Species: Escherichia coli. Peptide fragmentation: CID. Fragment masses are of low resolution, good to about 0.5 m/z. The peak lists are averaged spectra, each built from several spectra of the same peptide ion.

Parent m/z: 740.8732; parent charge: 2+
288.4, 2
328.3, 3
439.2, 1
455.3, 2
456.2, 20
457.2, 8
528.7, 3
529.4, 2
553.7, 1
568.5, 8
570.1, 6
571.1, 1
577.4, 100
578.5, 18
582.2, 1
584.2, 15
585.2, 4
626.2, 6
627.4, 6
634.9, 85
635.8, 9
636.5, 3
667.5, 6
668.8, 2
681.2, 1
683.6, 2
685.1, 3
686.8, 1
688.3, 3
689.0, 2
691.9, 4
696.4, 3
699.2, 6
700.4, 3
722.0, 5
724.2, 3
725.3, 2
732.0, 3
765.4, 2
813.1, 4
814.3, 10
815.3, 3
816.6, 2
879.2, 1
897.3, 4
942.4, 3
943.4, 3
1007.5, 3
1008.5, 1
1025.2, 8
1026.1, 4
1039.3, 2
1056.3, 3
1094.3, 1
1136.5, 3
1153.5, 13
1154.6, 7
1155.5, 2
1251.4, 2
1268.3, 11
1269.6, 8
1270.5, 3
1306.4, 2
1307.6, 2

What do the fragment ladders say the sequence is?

The 2+ precursor ion, m/z 740.8732, has neutral mass 1479.732 Da.

Reading from the C-terminal end, the y series starts at water plus a proton (19.018):
y 456.2: +437.2 = a gap that this step does not resolve
y 584.2: +128.0 = K/Q
y 699.2: +115.0 = D
y 814.3: +115.1 = D
y 942.4: +128.1 = K/Q
y 1056.3: +113.9 = N
y 1153.5: +97.2 = P
y 1268.3: +114.8 = D
Between the last y ion and the whole peptide (MH+): 212.4 = a gap (could be D + P, or L/I + V, in either order)

b-ion series, N-terminus onward, starting at 1.007 (a proton):
b 897.3: +896.3 = a gap that this step does not resolve
b 1025.2: +127.9 = K/Q
b 1306.4: +281.2 = a gap that this step does not resolve
From the end of the b ladder to the whole peptide (MH+, less water): 156.3 = R

Sequence with mass gaps: [212.4 Da]DPN(K/Q)DD(K/Q)[281.2 Da]R.

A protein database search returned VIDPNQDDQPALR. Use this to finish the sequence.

Gap 212.4 -> VI (212.152)
Gap 281.2 -> PAL (281.174)
The peptide's calculated mass is 1479.732 Da.

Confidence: 99%
Peak identities:
y4: 456.2
y4 M+1: 457.2
y9++: 528.7
y10-H2O++: 568.5
y10++: 577.4
y5: 584.2
y5 M+1: 585.2
y11++: 634.9
y6: 699.2
precursor-H2O++: 732.0
y7: 814.3
y7 M+1: 815.3
b8: 897.3
y8: 942.4
b9-H2O: 1007.5
b9-H2O M+1: 1008.5
b9: 1025.2
b9 M+1: 1026.1
y9: 1056.3
y10-NH3: 1136.5
y10: 1153.5
y10 M+1: 1154.6
y11-NH3: 1251.4
y11: 1268.3
b12: 1306.4
b12 M+1: 1307.6